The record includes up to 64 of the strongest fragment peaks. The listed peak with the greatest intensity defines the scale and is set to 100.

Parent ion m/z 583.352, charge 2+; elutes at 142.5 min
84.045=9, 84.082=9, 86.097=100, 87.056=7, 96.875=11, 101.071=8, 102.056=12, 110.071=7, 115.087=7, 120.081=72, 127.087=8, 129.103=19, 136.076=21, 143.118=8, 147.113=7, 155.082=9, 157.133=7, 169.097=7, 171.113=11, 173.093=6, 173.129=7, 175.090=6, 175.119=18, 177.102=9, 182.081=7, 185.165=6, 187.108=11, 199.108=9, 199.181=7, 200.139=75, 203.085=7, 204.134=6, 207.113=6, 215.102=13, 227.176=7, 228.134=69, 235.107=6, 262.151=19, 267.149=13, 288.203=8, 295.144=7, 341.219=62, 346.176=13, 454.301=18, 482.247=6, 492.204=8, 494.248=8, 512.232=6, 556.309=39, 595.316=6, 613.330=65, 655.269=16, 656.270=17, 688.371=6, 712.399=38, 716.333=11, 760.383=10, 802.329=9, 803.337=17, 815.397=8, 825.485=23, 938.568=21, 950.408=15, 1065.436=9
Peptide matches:
1. [Carbamidomethyl]-GLLLVGPPGTGK, 0.70
2. something else, 0.30
Precursor neutral mass: 1164.689 Da
Labelled peaks:
imm(K-NH3)	84.082
imm(L/I)	86.097
a1	87.056
GP-CO internal	127.087
y1-H2O	129.103
y1	147.113
GP internal	155.082
y2-NH3	187.108
LL-CO internal	199.181
a2	200.139
y2	204.134
LL internal	227.176
b2	228.134
b3	341.219
b4	454.301
y6	556.309
y7-H2O	595.316
y7	613.330
y8	712.399
y9	825.485
y10	938.568

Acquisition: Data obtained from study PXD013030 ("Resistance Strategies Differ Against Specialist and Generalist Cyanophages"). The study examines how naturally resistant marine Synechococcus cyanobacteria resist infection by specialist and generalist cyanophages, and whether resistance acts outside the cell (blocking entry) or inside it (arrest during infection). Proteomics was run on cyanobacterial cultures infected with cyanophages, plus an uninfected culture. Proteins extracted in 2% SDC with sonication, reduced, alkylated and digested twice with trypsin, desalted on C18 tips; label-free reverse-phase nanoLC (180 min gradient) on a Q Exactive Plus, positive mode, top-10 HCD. Recorded for this sample: organism: Synechococcus; treatment: cyanophage infection. Digestion protease: trypsin. Dissociation method: HCD.